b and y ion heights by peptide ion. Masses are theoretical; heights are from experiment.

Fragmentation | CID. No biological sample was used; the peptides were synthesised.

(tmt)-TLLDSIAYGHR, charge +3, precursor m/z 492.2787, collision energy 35
mass=175.1190, intensity=400, annotation=y1
mass=185.1033, intensity=200, annotation=y3++
mass=266.6350, intensity=1100, annotation=y4++
mass=302.1535, intensity=2199, annotation=y5++
mass=312.1779, intensity=500, annotation=y2
mass=331.2179, intensity=200, annotation=b1
mass=358.6956, intensity=700, annotation=y6++
mass=369.1993, intensity=4799, annotation=y3
mass=402.2116, intensity=2099, annotation=y7++
mass=444.3019, intensity=900, annotation=b2
mass=459.7250, intensity=500, annotation=y8++
mass=516.2671, intensity=200, annotation=y9++
mass=532.2626, intensity=7900, annotation=y4
mass=557.3860, intensity=1100, annotation=b3
mass=572.8091, intensity=800, annotation=y10++
mass=603.2997, intensity=9999, annotation=y5
mass=650.8586, intensity=1000, annotation=b10++
mass=672.4130, intensity=2800, annotation=b4
mass=716.3839, intensity=400, annotation=y6
mass=759.4450, intensity=5297, annotation=b5
mass=803.4158, intensity=200, annotation=y7
mass=872.5291, intensity=1100, annotation=b6
mass=943.5662, intensity=1400, annotation=b7

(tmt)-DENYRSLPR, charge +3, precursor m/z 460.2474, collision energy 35
mass=136.5895, intensity=100, annotation=y2++
mass=175.1190, intensity=1999, annotation=y1
mass=272.1717, intensity=1800, annotation=y2
mass=314.6981, intensity=2600, annotation=y5++
mass=345.1971, intensity=5600, annotation=b1
mass=385.2558, intensity=600, annotation=y3
mass=396.2298, intensity=1999, annotation=y6++
mass=453.2512, intensity=4599, annotation=y7++
mass=454.2272, intensity=7597, annotation=b5++
mass=472.2878, intensity=4599, annotation=y4
mass=474.2397, intensity=2300, annotation=b2
mass=497.7432, intensity=1300, annotation=b6++
mass=517.7725, intensity=9999, annotation=y8++
mass=554.2852, intensity=2600, annotation=b7++
mass=588.2827, intensity=2500, annotation=b3
mass=602.8116, intensity=3501, annotation=b8++
mass=751.3460, intensity=800, annotation=b4
mass=791.4523, intensity=200, annotation=y6

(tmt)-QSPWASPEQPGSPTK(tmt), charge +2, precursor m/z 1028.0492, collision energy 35
mass=358.2288, intensity=900, annotation=b1
mass=376.2757, intensity=1000, annotation=y1
mass=445.2608, intensity=1700, annotation=b2
mass=477.3234, intensity=100, annotation=y2
mass=542.3136, intensity=100, annotation=b3
mass=574.3762, intensity=2900, annotation=y3
mass=585.3218, intensity=100, annotation=y9++
mass=628.8378, intensity=100, annotation=y10++
mass=661.4082, intensity=800, annotation=y4
mass=718.4297, intensity=600, annotation=y5
mass=728.3929, intensity=1700, annotation=b4
mass=799.4300, intensity=3798, annotation=b5
mass=805.9224, intensity=500, annotation=y13++
mass=815.4824, intensity=9999, annotation=y6
mass=849.4385, intensity=500, annotation=y14++
mass=886.4620, intensity=4899, annotation=b6
mass=943.5410, intensity=900, annotation=y7
mass=983.5148, intensity=400, annotation=b7
mass=1072.5836, intensity=300, annotation=y8
mass=1112.5574, intensity=1899, annotation=b8
mass=1169.6364, intensity=5400, annotation=y9
mass=1240.6160, intensity=4199, annotation=b9
mass=1256.6685, intensity=2099, annotation=y10
mass=1327.7056, intensity=900, annotation=y11
mass=1394.6902, intensity=200, annotation=b11
mass=1481.7222, intensity=900, annotation=b12
mass=1513.7848, intensity=200, annotation=y12
mass=1610.8376, intensity=1300, annotation=y13
mass=1679.8226, intensity=300, annotation=b14
mass=1697.8696, intensity=500, annotation=y14

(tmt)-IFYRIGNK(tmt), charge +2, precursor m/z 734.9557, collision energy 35
mass=330.7157, intensity=200, annotation=y4++
mass=343.2543, intensity=5600, annotation=b1
mass=376.2757, intensity=4499, annotation=y1
mass=405.2472, intensity=300, annotation=b4++
mass=408.7663, intensity=400, annotation=y5++
mass=461.7892, intensity=800, annotation=b5++
mass=490.3187, intensity=5297, annotation=y2
mass=547.3401, intensity=9901, annotation=y3
mass=563.8322, intensity=3501, annotation=y7++
mass=653.3860, intensity=1800, annotation=b3
mass=660.4242, intensity=7099, annotation=y4
mass=809.4871, intensity=5600, annotation=b4
mass=816.5253, intensity=1400, annotation=y5
mass=922.5712, intensity=1800, annotation=b5
mass=979.5927, intensity=4199, annotation=b6
mass=1093.6356, intensity=4599, annotation=b7
mass=1126.6571, intensity=9999, annotation=y7

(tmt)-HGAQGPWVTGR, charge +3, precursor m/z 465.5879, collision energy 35
mass=175.1190, intensity=300, annotation=y1
mass=184.1182, intensity=200, annotation=b1++
mass=212.6289, intensity=400, annotation=b2++
mass=232.1404, intensity=600, annotation=y2
mass=248.1475, intensity=800, annotation=b3++
mass=309.6715, intensity=300, annotation=y5++
mass=312.1768, intensity=5097, annotation=b4++
mass=333.1881, intensity=3899, annotation=y3
mass=340.6875, intensity=7001, annotation=b5++
mass=358.1979, intensity=9999, annotation=y6++
mass=367.2291, intensity=1000, annotation=b1
mass=386.7086, intensity=4299, annotation=y7++
mass=389.2139, intensity=700, annotation=b6++
mass=424.2506, intensity=1300, annotation=b2
mass=432.2565, intensity=4299, annotation=y4
mass=450.7379, intensity=1400, annotation=y8++
mass=482.2535, intensity=2300, annotation=b7++
mass=495.2877, intensity=3300, annotation=b3
mass=514.7672, intensity=100, annotation=y10++
mass=531.7878, intensity=1899, annotation=b8++
mass=582.3116, intensity=400, annotation=b9++
mass=618.3358, intensity=2400, annotation=y5
mass=623.3463, intensity=3601, annotation=b4
mass=680.3677, intensity=4499, annotation=b5
mass=715.3886, intensity=3300, annotation=y6
mass=772.4100, intensity=3300, annotation=y7
mass=900.4686, intensity=200, annotation=y8

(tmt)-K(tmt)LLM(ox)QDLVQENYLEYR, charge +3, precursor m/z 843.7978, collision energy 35
mass=338.1823, intensity=3999, annotation=y2
mass=350.7597, intensity=1000, annotation=b2++
mass=407.3018, intensity=3000, annotation=b3++
mass=467.2249, intensity=1000, annotation=y3
mass=544.8488, intensity=1000, annotation=b5++
mass=580.3090, intensity=1000, annotation=y4
mass=602.3622, intensity=8998, annotation=b6++
mass=658.9042, intensity=6000, annotation=b7++
mass=708.4385, intensity=9999, annotation=b8++
mass=743.3723, intensity=1000, annotation=y5
mass=772.4677, intensity=1999, annotation=b9++
mass=813.5963, intensity=1000, annotation=b3
mass=857.4152, intensity=3000, annotation=y6
mass=858.8985, intensity=1999, annotation=y13++
mass=894.0105, intensity=1999, annotation=b11++
mass=975.5422, intensity=3000, annotation=b12++
mass=986.4578, intensity=3999, annotation=y7
mass=1032.0842, intensity=1999, annotation=b13++
mass=1096.6055, intensity=6000, annotation=b14++
mass=1114.5164, intensity=7001, annotation=y8
mass=1178.1372, intensity=1000, annotation=b15++
mass=1213.5848, intensity=3999, annotation=y9
mass=1326.6688, intensity=5000, annotation=y10
mass=1441.6958, intensity=1000, annotation=y11

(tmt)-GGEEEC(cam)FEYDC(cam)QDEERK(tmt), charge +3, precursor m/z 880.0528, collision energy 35
mass=266.6920, intensity=500, annotation=y2++
mass=287.1917, intensity=100, annotation=b1
mass=331.2133, intensity=1000, annotation=y3++
mass=344.2131, intensity=200, annotation=b2
mass=376.2757, intensity=1600, annotation=y1
mass=395.7346, intensity=2400, annotation=y4++
mass=453.2481, intensity=300, annotation=y5++
mass=473.2557, intensity=1000, annotation=b3
mass=517.2774, intensity=200, annotation=y6++
mass=532.3768, intensity=300, annotation=y2
mass=597.2927, intensity=9999, annotation=y7++
mass=602.2983, intensity=1300, annotation=b4
mass=654.8062, intensity=700, annotation=y8++
mass=661.4194, intensity=500, annotation=y3
mass=731.3409, intensity=1800, annotation=b5
mass=736.3379, intensity=3100, annotation=y9++
mass=790.4620, intensity=900, annotation=y4
mass=800.8592, intensity=1000, annotation=y10++
mass=891.3716, intensity=1100, annotation=b6
mass=905.4890, intensity=400, annotation=y5
mass=954.4087, intensity=700, annotation=y12++
mass=1018.9300, intensity=1300, annotation=y13++
mass=1038.4399, intensity=1300, annotation=b7
mass=1083.4513, intensity=1100, annotation=y14++
mass=1131.9413, intensity=1000, annotation=b16++
mass=1147.9725, intensity=100, annotation=y15++
mass=1167.4825, intensity=2199, annotation=b8
mass=1176.4833, intensity=900, annotation=y16++
mass=1193.5782, intensity=700, annotation=y7
mass=1308.6051, intensity=400, annotation=y8
mass=1330.5459, intensity=600, annotation=b9
mass=1445.5729, intensity=3999, annotation=b10
mass=1471.6685, intensity=300, annotation=y9
mass=1600.7111, intensity=300, annotation=y10
mass=1605.6035, intensity=200, annotation=b11
mass=1733.6621, intensity=100, annotation=b12
mass=1848.6890, intensity=800, annotation=b13
mass=1977.7316, intensity=100, annotation=b14

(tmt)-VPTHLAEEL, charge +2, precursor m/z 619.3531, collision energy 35
mass=329.2386, intensity=500, annotation=b1
mass=332.7026, intensity=1700, annotation=b4++
mass=389.2447, intensity=2099, annotation=b5++
mass=424.7632, intensity=2400, annotation=b6++
mass=461.2242, intensity=100, annotation=y4
mass=489.2845, intensity=5297, annotation=b7++
mass=527.3391, intensity=500, annotation=b3
mass=553.8058, intensity=9999, annotation=b8++
mass=574.3083, intensity=200, annotation=y5
mass=664.3979, intensity=1200, annotation=b4
mass=711.3672, intensity=100, annotation=y6
mass=777.4821, intensity=1200, annotation=b5
mass=848.5192, intensity=800, annotation=b6
mass=909.4677, intensity=400, annotation=y8
mass=977.5618, intensity=200, annotation=b7

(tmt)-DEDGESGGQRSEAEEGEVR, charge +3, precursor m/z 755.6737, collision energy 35
mass=274.1874, intensity=1899, annotation=y2
mass=345.1971, intensity=600, annotation=b1
mass=460.2514, intensity=1100, annotation=y4
mass=474.2397, intensity=500, annotation=b2
mass=581.2784, intensity=100, annotation=y10++
mass=589.2940, intensity=5400, annotation=y5
mass=630.7863, intensity=800, annotation=b10++
mass=645.3077, intensity=100, annotation=y11++
mass=646.2881, intensity=400, annotation=b4
mass=674.3024, intensity=400, annotation=b11++
mass=702.3291, intensity=400, annotation=y13++
mass=718.3366, intensity=400, annotation=y6
mass=738.8237, intensity=1500, annotation=b12++
mass=745.8452, intensity=2099, annotation=y14++
mass=774.3422, intensity=500, annotation=b13++
mass=775.3307, intensity=1800, annotation=b5
mass=789.3737, intensity=1200, annotation=y7
mass=838.8635, intensity=9301, annotation=b14++
mass=862.3628, intensity=500, annotation=b6
mass=896.3906, intensity=700, annotation=y17++
mass=903.3848, intensity=3000, annotation=b15++
mass=918.4163, intensity=400, annotation=y8
mass=919.3842, intensity=400, annotation=b7
mass=931.8955, intensity=1400, annotation=b16++
mass=960.9119, intensity=700, annotation=y18++
mass=976.4057, intensity=300, annotation=b8
mass=996.4168, intensity=9999, annotation=b17++
mass=1005.4484, intensity=1000, annotation=y9
mass=1045.9510, intensity=1000, annotation=b18++
mass=1104.4642, intensity=200, annotation=b9
mass=1403.6510, intensity=600, annotation=y13

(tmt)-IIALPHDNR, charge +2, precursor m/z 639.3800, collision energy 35
mass=271.1275, intensity=300, annotation=y4++
mass=289.1619, intensity=8398, annotation=y2
mass=343.2543, intensity=3000, annotation=b1
mass=376.1959, intensity=400, annotation=y6++
mass=404.1888, intensity=600, annotation=y3
mass=437.7892, intensity=200, annotation=b6++
mass=456.3383, intensity=2800, annotation=b2
mass=468.2565, intensity=300, annotation=y8++
mass=495.3027, intensity=300, annotation=b7++
mass=527.3754, intensity=7499, annotation=b3
mass=541.2477, intensity=200, annotation=y4
mass=552.3242, intensity=600, annotation=b8++
mass=640.4595, intensity=100, annotation=b4
mass=737.5123, intensity=200, annotation=b5
mass=751.3846, intensity=1200, annotation=y6
mass=822.4217, intensity=2800, annotation=y7
mass=874.5712, intensity=600, annotation=b6
mass=935.5057, intensity=5200, annotation=y8
mass=989.5981, intensity=9999, annotation=b7
mass=1103.6411, intensity=600, annotation=b8

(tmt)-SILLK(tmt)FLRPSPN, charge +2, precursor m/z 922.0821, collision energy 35
mass=317.2022, intensity=800, annotation=b1
mass=414.1983, intensity=300, annotation=y4
mass=430.2863, intensity=1100, annotation=b2
mass=543.3704, intensity=1600, annotation=b3
mass=570.2994, intensity=900, annotation=y5
mass=580.8940, intensity=700, annotation=b6++
mass=594.3585, intensity=200, annotation=y8++
mass=637.4360, intensity=1100, annotation=b7++
mass=650.9006, intensity=200, annotation=y9++
mass=656.4544, intensity=900, annotation=b4
mass=683.3835, intensity=600, annotation=y6
mass=707.4426, intensity=2800, annotation=y10++
mass=715.4866, intensity=9999, annotation=b8++
mass=764.0130, intensity=700, annotation=b9++
mass=807.5290, intensity=2300, annotation=b10++
mass=830.4519, intensity=1300, annotation=y7
mass=856.0554, intensity=1999, annotation=b11++
mass=1013.7123, intensity=1800, annotation=b5
mass=1160.7808, intensity=1100, annotation=b6
mass=1187.7098, intensity=1400, annotation=y8
mass=1273.8647, intensity=2099, annotation=b7
mass=1300.7938, intensity=1100, annotation=y9
mass=1413.8779, intensity=1100, annotation=y10
mass=1429.9659, intensity=1600, annotation=b8
mass=1527.0187, intensity=400, annotation=b9
mass=1614.0507, intensity=600, annotation=b10